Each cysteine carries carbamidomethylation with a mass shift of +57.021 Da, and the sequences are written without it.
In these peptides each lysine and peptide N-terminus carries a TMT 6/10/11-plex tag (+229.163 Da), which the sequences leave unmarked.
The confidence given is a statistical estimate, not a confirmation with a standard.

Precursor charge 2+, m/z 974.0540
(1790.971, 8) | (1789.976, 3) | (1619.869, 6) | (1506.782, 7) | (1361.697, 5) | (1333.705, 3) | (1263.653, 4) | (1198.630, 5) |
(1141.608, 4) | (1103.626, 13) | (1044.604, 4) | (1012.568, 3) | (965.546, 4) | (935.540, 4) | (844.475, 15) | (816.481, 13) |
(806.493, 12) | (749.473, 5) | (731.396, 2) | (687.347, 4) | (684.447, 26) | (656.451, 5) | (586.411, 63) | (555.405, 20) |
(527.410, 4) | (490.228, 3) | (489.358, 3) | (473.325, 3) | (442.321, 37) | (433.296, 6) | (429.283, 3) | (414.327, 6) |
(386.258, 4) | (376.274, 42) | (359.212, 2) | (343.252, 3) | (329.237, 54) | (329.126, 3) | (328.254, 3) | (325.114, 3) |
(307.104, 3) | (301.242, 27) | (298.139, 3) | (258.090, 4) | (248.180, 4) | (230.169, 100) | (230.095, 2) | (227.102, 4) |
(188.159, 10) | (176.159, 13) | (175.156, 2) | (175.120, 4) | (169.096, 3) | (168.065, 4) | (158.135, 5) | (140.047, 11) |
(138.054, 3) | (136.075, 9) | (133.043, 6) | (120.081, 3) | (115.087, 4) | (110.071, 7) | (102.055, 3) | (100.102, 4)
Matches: {"VILECPAEGYPLK": 0.99}
Modified residues: only the fixed ones | Formula: C84[13C]8H149N17[15N]2O24S | Mass error: -0.9 ppm
Explained peaks: y1 = 376.274 | y2 = 489.358 | y3 = 586.411 | y4 = 749.473 | y5 = 806.493 | y6 = 935.540 | y8 = 1103.626 | y9 = 1263.653 | b1 = 329.237 | b2 = 442.321 | b3 = 555.405 | b4 = 684.447 | b5 = 844.475 | b7 = 1012.568 | b8 = 1141.608 | b9 = 1198.630 | b10 = 1361.697 | a1 = 301.242 | a2 = 414.327 | a3 = 527.410 | a4 = 656.451 | a5 = 816.481 | a10 = 1333.705 | prec-NH3++ = 965.546 | internal PA = 169.096 | internal CP-CO = 230.095 | internal CP = 258.090 | internal PAE = 298.139 | internal CPA = 329.126 | imm. E = 102.055 | imm. C(cam) = 133.043 | imm. Y = 136.075 | cleaved tag = 230.169

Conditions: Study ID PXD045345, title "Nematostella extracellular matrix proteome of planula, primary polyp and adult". This one is from Nematostella vectensis. The digesting enzyme was trypsin. Measured on Q Exactive.